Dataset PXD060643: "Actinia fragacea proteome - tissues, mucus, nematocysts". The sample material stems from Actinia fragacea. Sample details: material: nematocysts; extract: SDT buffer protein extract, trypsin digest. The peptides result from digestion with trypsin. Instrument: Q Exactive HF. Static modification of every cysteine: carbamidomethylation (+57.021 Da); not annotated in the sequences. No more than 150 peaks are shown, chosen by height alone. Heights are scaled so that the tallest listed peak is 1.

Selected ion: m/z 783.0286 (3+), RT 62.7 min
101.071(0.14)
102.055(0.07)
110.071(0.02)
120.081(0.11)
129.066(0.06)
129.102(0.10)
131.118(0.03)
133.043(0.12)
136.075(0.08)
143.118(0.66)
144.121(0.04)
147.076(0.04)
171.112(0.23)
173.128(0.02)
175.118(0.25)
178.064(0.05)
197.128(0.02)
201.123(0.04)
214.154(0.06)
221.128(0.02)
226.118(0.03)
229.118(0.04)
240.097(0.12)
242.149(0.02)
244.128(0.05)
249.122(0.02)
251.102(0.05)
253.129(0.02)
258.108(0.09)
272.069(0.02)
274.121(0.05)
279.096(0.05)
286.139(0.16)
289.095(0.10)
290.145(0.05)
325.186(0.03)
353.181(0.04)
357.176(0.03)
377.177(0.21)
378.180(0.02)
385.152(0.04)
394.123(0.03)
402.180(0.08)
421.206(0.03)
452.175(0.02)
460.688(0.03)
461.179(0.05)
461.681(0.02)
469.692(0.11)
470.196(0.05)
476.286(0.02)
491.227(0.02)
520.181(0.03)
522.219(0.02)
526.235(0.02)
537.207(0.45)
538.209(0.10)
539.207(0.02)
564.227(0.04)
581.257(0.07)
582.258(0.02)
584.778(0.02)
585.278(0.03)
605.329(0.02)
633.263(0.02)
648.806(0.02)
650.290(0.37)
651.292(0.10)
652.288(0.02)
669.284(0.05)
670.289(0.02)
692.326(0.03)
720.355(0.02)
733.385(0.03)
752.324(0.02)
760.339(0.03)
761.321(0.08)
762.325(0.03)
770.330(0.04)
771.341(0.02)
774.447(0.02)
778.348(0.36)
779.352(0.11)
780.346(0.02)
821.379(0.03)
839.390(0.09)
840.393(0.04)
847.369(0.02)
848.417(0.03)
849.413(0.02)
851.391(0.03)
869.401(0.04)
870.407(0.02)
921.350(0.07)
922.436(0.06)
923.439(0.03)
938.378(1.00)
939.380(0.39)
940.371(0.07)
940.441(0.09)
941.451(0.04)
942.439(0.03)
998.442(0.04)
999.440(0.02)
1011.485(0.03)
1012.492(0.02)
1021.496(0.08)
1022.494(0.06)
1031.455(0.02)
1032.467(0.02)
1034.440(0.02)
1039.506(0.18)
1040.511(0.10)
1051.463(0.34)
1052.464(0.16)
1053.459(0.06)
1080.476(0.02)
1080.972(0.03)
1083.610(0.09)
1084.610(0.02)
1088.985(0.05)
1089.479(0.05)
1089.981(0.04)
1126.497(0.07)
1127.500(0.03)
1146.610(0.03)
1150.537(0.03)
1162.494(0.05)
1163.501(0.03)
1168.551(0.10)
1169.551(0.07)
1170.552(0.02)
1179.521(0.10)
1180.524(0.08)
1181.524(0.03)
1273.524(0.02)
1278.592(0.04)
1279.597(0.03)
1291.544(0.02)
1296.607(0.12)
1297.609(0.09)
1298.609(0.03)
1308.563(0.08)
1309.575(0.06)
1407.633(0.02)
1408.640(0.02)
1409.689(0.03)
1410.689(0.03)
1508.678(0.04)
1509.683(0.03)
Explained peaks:
175.118,y1 +R
290.145,y2 +D
377.177,y3 +S
537.207,y4 +C
650.290,y5 +L
778.348,y6 +Q
938.378,y7 +C
469.692,y7^2
1051.463,y8 +I
526.235,y8^2
1179.521,y9 +Q
1308.563,y10 +E
1407.633,y11 +V
1508.678,y12 +T
1088.985,y17^2
171.112,b2 +GI
286.139,b3 +D
564.227,b5 +YD
692.326,b6 +K
839.390,b7 +F
940.441,b8 +T
1039.506,b9 +V
1168.551,b10 +E
584.778,b10^2
1296.607,b11 +Q
648.806,b11^2
1409.689,b12 +I
520.181,y4-NH3
633.263,y5-NH3
760.339,y6-H2O
761.321,y6-NH3
921.350,y7-NH3
460.688,y7-H2O^2
461.179,y7-NH3^2
1034.440,y8-NH3
1162.494,y9-NH3
581.257,y9-H2O^2
1291.544,y10-NH3
1080.476,y17-NH3^2
821.379,b7-H2O
922.436,b8-H2O
1021.496,b9-H2O
1150.537,b10-H2O
1278.592,b11-H2O
143.118,a2
173.128,internal TV-CO
201.123,internal TV
214.154,internal QI-CO
221.128,internal FT-CO
229.118,internal ID
240.097,internal EQ-H2O
242.149,internal QI
244.128,internal DK
249.122,internal FT
251.102,internal DY-CO
258.108,internal EQ
274.121,internal IC
279.096,internal DY
289.095,internal CQ
357.176,internal VEQ
394.123,internal DYD
402.180,internal QIC
476.286,internal KFTV
522.219,internal DYDK
101.071,imm. Q
102.055,imm. E
120.081,imm. F
133.043,imm. C(cam)
136.075,imm. Y
144.121,a2 M+1
378.180,y3 M+1
461.681,y7-NH3^2 M+1
470.196,y7^2 M+1
538.209,y4 M+1
539.207,y4 M+2
585.278,b10^2 M+1
651.292,y5 M+1
762.325,y6-NH3 M+1
779.352,y6 M+1
840.393,b7 M+1
923.439,b8-H2O M+1
939.380,y7 M+1
941.451,b8 M+1
1022.494,b9-H2O M+1
1040.511,b9 M+1
1052.464,y8 M+1
1053.459,y8 M+2
1080.972,y17-NH3^2 M+1
1089.479,y17^2 M+1
1089.981,y17^2 M+2
1163.501,y9-NH3 M+1
1169.551,b10 M+1
1170.552,b10 M+2
1180.524,y9 M+1
1181.524,y9 M+2
1279.597,b11-H2O M+1
1297.609,b11 M+1
1298.609,b11 M+2
1309.575,y10 M+1
1408.640,y11 M+1
1410.689,b12 M+1
1509.683,y12 M+1
Proposed peptide: GIDYDKFTVEQICQLCSDR, probability 99%
Mods: only the fixed ones; Molecular formula: C99H155N27O35S2; Calculated monoisotopic mass: 2346.0620 Da; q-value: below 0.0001; Neutral mass: 2346.064 Da; Order not fixed by the main ion series: G1-I2, Y4-D5